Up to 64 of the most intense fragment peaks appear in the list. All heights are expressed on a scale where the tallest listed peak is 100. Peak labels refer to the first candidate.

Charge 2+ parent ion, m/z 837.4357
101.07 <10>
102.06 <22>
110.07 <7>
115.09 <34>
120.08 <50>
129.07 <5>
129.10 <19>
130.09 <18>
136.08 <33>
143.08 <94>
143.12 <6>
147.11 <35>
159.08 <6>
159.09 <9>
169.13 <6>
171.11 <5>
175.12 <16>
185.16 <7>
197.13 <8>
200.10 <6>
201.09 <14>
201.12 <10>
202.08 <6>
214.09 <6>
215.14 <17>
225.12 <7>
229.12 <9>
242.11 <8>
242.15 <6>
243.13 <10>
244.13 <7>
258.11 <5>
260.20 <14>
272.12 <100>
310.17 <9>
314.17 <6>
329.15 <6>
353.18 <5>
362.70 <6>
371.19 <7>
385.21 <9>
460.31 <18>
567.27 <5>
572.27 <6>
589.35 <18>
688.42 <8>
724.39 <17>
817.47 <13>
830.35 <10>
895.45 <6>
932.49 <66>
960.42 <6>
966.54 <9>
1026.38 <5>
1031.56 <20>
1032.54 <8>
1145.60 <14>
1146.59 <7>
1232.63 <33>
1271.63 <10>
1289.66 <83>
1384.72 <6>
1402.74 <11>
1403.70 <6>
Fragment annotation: 272.12: b(3) | 143.08: b(2) | 1289.66: y(12) | 932.49: y(8) | 147.11: y(1) | 115.09: a(2) | 1232.63: y(11) | 102.06: immonium E | 1031.56: y(9) | 129.10: y(1)-H2O | 589.35: y(5) | 130.09: y(1)-NH3 | 460.31: y(4) | 215.14: internal-EL-CO | 1145.60: y(10) | 260.20: y(2) | 201.09: internal-AE | 817.47: y(7) | 1402.74: y(13) | 201.12: internal-SL | 243.13: internal-EL | 229.12: internal-EV | 385.21: b(4) | 688.42: y(6) | 371.19: internal-AELG | 244.13: a(3) | 225.12: internal-EL-H2O | 329.15: internal-NVD | 314.17: internal-AEL | 143.12: internal-LG-CO | 202.08: internal-SN | 171.11: internal-LG
Interpretation: AAELGSNVDEVESLIK
Match probability: 99%
PTMs: none
Calculated monoisotopic mass: 1672.8519 Da
Bond coverage: 13 of 15
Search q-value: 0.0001
Measured neutral mass: 1672.857 Da
Order not fixed by the main ion series: S13-L14

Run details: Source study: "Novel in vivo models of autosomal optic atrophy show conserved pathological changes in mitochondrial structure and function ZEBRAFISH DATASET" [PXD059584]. The sample was taken from Danio rerio. Sample details: material: larval heads. The proteins underwent trypsin digestion. Run on Q Exactive. Fragments with a clear isotope pattern were recalculated as singly charged ions.